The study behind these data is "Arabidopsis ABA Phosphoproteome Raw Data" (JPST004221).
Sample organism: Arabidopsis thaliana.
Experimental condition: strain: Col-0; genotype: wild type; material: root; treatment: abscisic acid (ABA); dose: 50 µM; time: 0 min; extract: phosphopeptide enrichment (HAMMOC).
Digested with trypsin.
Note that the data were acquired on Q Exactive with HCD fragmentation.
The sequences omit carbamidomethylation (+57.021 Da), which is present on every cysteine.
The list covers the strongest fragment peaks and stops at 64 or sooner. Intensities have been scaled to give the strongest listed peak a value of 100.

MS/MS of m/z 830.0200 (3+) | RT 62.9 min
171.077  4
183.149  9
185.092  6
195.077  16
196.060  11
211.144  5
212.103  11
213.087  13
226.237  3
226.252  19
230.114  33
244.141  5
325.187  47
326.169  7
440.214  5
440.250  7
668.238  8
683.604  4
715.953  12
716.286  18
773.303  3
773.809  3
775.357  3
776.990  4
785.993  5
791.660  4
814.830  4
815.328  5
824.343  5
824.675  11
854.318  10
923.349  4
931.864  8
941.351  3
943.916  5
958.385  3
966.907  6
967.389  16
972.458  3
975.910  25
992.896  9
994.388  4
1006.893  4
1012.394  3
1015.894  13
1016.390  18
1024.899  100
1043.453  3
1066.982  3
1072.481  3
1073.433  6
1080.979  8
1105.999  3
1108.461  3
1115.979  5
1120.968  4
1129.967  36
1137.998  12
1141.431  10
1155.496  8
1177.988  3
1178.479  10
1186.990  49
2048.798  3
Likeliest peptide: SRS(ph)QEWSAEKEM(ox)TSEADPLNP - 0.95
Molecular formula: C99H155N28O43PS; Calculated mass: 2487.0261 Da; Precursor mass error: +4.8 ppm; Share of listed intensity explained: 77%; Bond coverage: 13 of 20; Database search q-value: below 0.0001; Precursor neutral mass: 2487.038 Da; Order not shown by the fragments: S1-R2, S3-E5, K10-M12, T13-E15
Matched peaks:
| m/z | ion |
|---|---|
| 183.149 | internal PL-CO |
| 211.144 | internal PL |
| 212.103 | y2-H2O |
| 213.087 | y2-NH3 |
| 230.114 | y2 |
| 244.141 | b2 |
| 325.187 | y3-H2O |
| 326.169 | y3-NH3 |
| 440.214 | internal DPLN |
| 440.250 | y4 |
| 668.238 | b5 |
| 773.303 | b12++ |
| 773.809 | b12++ 13C |
| 814.830 | b13-H2O++ |
| 815.328 | b13-H2O++ 13C |
| 824.343 | precursor-NH3+++ |
| 824.675 | precursor-NH3+++ 13C |
| 854.318 | b6 |
| 923.349 | b7-H2O |
| 931.864 | b15++ |
| 941.351 | b7 |
| 958.385 | b16-H2O++ |
| 966.907 | y17-NH3++ |
| 967.389 | b16++ |
| 975.910 | b17-H3PO4++ |
| 1012.394 | b8 |
| 1015.894 | b17-H2O++ |
| 1016.390 | b17-NH3++ |
| 1024.899 | b17++ |
| 1043.453 | b9-H3PO4 |
| 1073.433 | b18++ |
| 1080.979 | b19-H3PO4++ |
| 1120.968 | b19-H2O++ |
| 1129.967 | b19++ |
| 1137.998 | b20-H3PO4++ |
| 1141.431 | b9 |
| 1177.988 | b20-H2O++ |
| 1178.479 | b20-NH3++ |
| 1186.990 | b20++ |
| 2048.798 | b17 |